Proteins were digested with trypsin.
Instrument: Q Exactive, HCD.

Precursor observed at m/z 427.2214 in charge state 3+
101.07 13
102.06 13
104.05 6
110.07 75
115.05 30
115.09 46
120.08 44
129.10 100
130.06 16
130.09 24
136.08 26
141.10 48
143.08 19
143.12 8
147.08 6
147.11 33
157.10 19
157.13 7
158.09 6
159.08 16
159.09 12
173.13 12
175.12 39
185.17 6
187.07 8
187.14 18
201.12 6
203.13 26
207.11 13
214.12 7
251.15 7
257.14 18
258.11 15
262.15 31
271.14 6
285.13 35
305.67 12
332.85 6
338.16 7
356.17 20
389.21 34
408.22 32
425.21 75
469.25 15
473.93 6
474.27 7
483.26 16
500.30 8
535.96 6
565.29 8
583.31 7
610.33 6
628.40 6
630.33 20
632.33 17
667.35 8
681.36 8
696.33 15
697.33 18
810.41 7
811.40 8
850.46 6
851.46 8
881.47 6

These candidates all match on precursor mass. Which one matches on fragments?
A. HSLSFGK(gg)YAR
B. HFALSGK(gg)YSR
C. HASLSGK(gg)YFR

HFALSGK(gg)YSR, listed as B.

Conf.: 0.99
Assignments: imm(H) = 110.07 | imm(F) = 120.08 | imm(Y) = 136.08 | y1-NH3+ = 158.09 | y1+ = 175.12 | a2+ = 257.14 | y2+ = 262.15 | b2+ = 285.13 | b3-H2O+ = 338.16 | b3+ = 356.17 | y3+ = 425.21 | b4+ = 469.25 | y4+ = 667.35 | y6+ = 811.40